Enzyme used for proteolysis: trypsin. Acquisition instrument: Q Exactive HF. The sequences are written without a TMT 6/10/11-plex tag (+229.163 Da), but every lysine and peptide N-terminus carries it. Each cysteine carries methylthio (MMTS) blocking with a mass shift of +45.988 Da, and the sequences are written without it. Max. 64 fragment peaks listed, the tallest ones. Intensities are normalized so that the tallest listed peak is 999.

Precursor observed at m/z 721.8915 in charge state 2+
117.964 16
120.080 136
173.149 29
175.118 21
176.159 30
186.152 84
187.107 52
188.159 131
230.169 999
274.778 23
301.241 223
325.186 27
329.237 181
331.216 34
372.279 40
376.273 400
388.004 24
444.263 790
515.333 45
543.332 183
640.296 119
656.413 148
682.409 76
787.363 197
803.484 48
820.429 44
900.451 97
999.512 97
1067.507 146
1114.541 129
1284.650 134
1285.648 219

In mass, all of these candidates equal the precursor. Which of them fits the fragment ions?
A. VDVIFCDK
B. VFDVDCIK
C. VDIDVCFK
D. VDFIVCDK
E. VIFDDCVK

Select A (VDVIFCDK). Per candidate, the matched b and y ions number 12 for A, 4 for B, 6 for C, 8 for D and 4 for E.

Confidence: 99%
Annotation: imm F = 120.080; whole tag = 230.169; a_1 = 301.241; b_1 = 329.237; y_1 = 376.273; b_2 = 444.263; a_3 = 515.333; b_3 = 543.332; y_3 = 640.296; b_4 = 656.413; y_4 = 787.363; b_5 = 803.484; y_5 = 900.451; y_6 = 999.512; b_7 = 1067.507; y_7 = 1114.541